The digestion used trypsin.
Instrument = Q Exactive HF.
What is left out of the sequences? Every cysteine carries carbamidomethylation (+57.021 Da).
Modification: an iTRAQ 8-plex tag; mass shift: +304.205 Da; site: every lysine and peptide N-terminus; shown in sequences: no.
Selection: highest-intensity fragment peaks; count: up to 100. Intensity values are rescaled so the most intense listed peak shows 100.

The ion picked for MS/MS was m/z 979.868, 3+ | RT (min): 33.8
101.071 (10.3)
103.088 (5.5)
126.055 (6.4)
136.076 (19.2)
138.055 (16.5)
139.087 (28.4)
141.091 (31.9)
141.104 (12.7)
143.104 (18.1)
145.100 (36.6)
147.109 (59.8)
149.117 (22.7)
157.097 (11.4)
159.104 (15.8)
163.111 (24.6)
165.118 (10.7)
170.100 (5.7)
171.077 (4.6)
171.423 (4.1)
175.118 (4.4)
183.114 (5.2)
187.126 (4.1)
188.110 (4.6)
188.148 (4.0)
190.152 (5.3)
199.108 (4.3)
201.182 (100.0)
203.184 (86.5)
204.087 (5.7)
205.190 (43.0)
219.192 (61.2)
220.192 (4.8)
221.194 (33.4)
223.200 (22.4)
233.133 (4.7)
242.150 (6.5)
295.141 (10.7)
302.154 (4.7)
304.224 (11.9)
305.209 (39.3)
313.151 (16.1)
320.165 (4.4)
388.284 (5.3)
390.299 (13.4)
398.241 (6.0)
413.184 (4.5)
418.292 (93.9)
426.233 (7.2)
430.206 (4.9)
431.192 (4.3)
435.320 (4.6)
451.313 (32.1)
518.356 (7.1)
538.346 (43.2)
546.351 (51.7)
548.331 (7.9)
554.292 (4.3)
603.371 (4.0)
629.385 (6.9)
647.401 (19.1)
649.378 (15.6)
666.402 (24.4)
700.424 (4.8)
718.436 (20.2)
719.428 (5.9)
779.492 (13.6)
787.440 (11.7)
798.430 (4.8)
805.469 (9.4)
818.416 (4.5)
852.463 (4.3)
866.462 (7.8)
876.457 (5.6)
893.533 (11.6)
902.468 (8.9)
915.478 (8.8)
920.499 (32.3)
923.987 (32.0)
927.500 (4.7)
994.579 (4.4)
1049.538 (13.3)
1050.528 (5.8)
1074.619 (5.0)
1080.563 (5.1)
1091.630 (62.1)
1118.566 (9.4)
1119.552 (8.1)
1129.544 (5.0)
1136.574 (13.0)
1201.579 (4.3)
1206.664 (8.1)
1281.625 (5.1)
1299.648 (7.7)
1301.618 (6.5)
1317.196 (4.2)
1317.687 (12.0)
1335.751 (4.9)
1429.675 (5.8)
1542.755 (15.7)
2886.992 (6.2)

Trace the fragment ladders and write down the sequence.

The precursor, m/z 979.868 with charge state 3+, has neutral mass 2936.582 Da.

y ladder as read from the C-terminus, with water plus a proton (19.018) as the base:
y1 451.313: +432.295 = K(+304.21)
y2 538.346: +87.033 = S
y3 666.402: +128.056 = Q
y4 779.492: +113.090 = L/I
y5 893.533: +114.041 = N
y6 994.579: +101.046 = T
y7 1091.630: +97.051 = P
y8 1206.664: +115.034 = D
From the last y ion to the whole peptide (MH+): 1730.93 = a stretch that the mass alone does not identify

Start at 1.007 (a proton) and follow the b series from the N-terminus:
b1 418.292: +417.285 = L/I with the terminal +304.21
b2 546.351: +128.059 = Q
b3 647.401: +101.050 = T
b4 718.436: +71.035 = A
b5 805.469: +87.033 = S
b6 920.499: +115.030 = D
b7 1049.538: +129.039 = E
b8 1136.574: +87.036 = S
b9 1299.648: +163.074 = Y

Across the two ladders, b 1299.648 to the complement of y 1206.664: 432.28 = K(+304.21)

The spectrum is assigned to LQTASDESYKDPTNIQSK, calculated mass 2936.586 Da. The ladders do not distinguish L from I.

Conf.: 0.99
Annotation:
- 418.292: b1
- 1091.630: y7
- 546.351: b2
- 538.346: y2
- 305.209: tag ion
- 920.499: b6
- 451.313: y1
- 923.987: b11²⁺
- 666.402: y3
- 718.436: b4
- 136.076: imm Y
- 647.401: b3
- 313.151: int(PTN)
- 649.378: y3-NH3
- 779.492: y4
- 390.299: a1
- 1049.538: b7
- 1136.574: b8
- 893.533: y5
- 295.141: int(PTN-H2O)
- 101.071: imm Q
- 805.469: b5
- 1118.566: b8-H2O
- 915.478: b11-NH3²⁺
- 1119.552: b8-NH3
- 1206.664: y8
- 866.462: b10²⁺
- 1299.648: b9
- 426.233: int(PTNI)
- 518.356: a2
- 629.385: b3-H2O
- 1281.625: b9-H2O
- 1074.619: y7-NH3
- 700.424: b4-H2O
- 798.430: int(SYKD)
- 994.579: y6
- 554.292: int(PTNIQ)